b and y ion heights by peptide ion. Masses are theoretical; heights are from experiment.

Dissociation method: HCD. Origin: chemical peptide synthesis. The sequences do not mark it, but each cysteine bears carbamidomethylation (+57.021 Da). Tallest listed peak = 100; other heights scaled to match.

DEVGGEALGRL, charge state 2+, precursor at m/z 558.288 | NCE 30
245.077 100 b2
288.203 1 y2
344.145 10 b3
345.224 16 y3
401.167 3 b4
436.253 9 y9 2+
458.309 11 y4
529.346 21 y5
658.268 1 b7
658.388 7 y6
715.410 22 y7
772.431 98 y8
871.500 24 y9

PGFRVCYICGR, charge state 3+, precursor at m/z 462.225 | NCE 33
155.081 2 b2
175.119 7 y1
229.629 1 b4 2+
232.140 3 y2
359.179 5 b6 2+
392.171 14 y3
440.710 1 b7 2+
458.251 1 b4
505.255 8 y4
542.263 2 y8 2+
615.797 15 y9 2+
644.308 100 y10 2+
668.318 5 y5
717.350 2 b6
828.349 4 y6
880.413 3 b7
927.418 3 y7

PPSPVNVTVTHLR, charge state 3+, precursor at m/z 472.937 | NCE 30
175.119 14 y1
195.113 4 b2
213.135 7 y3 2+
263.658 17 y4 2+
282.145 10 b3
288.203 13 y2
313.193 10 y5 2+
363.716 13 y6 2+
379.198 11 b4
413.251 3 y7 2+
425.262 32 y3
470.272 5 y8 2+
478.266 32 b5
519.806 2 y9 2+
526.310 100 y4
568.333 31 y10 2+
592.309 94 b6
611.849 13 y11 2+
625.378 83 y5
660.375 16 y12 2+
691.377 33 b7
726.426 90 y6
792.425 16 b8
825.494 13 y7
891.493 4 b9
939.537 16 y8
1038.605 3 y9
1135.658 3 y10

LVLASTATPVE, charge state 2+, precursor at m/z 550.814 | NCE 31
148.060 63 y1
213.160 46 b2
247.129 14 y2
326.244 14 b3
344.182 100 y3
397.281 10 b4
445.229 14 y4
484.313 4 b5
585.361 4 b6
617.314 1 y6
656.398 6 b7
757.445 12 b8
854.498 2 b9
953.567 2 b10
987.536 1 y10

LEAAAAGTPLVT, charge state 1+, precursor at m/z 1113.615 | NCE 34
120.066 1 y1
219.134 29 y2
243.134 55 b2
314.171 98 b3
332.218 5 y3
385.208 58 b4
429.271 100 y4
456.245 49 b5
527.282 23 b6
530.318 10 y5
584.304 18 b7
685.352 14 b8
782.404 3 b9
895.488 1 b10